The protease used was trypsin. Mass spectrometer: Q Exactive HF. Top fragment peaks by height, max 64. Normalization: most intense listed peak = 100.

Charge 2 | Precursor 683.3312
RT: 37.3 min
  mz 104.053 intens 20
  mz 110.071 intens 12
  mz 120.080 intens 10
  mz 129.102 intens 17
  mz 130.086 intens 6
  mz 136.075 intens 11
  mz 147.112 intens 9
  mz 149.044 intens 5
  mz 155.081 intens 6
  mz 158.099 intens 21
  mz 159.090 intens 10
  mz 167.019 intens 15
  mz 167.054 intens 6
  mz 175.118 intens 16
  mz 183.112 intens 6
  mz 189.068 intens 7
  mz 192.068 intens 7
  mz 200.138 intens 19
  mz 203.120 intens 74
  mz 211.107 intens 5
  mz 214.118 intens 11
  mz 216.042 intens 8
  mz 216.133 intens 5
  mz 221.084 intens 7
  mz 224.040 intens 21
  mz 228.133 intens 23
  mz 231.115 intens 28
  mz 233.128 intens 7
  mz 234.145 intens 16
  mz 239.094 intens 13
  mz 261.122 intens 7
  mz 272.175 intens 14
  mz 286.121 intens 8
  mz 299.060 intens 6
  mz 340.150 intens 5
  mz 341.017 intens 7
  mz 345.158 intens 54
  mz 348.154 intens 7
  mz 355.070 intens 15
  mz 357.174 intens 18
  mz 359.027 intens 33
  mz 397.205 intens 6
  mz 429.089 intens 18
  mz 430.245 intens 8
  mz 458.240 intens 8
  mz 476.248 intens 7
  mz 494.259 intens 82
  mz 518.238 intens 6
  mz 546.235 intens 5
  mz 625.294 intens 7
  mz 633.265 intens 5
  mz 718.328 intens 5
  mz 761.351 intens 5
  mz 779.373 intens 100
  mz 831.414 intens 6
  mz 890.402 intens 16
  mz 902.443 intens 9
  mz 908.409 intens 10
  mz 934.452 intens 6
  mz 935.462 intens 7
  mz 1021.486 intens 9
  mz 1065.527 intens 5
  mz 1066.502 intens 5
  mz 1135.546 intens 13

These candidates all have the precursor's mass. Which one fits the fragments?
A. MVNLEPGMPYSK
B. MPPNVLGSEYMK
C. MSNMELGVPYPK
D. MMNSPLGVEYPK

Candidate A. How many b and y ions match? 12 for A, 1 for B, 1 for C and 1 for D.

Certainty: confident
Explained peaks:
- 147.112: y1
- 234.145: y2
- 397.205: y3
- 494.259: y4
- 625.294: y5
- 779.373: y7
- 908.409: y8
- 1021.486: y9
- 1135.546: y10
- 231.115: b2
- 345.158: b3
- 458.240: b4
- 129.102: y1-H2O
- 130.086: y1-NH3
- 216.133: y2-H2O
- 476.248: y4-H2O
- 761.351: y7-H2O
- 890.402: y8-H2O
- 203.120: a2
- 430.245: a4
- 155.081: PG internal
- 189.068: GM internal
- 200.138: NL-CO internal
- 214.118: VN internal
- 228.133: NL internal
- 233.128: PY-CO internal
- 261.122: PY internal
- 286.121: PGM internal
- 348.154: PYS internal
- 357.174: NLE internal
- 546.235: PGMPY internal
- 633.265: PGMPYS internal
- 104.053: imm. M
- 136.075: imm. Y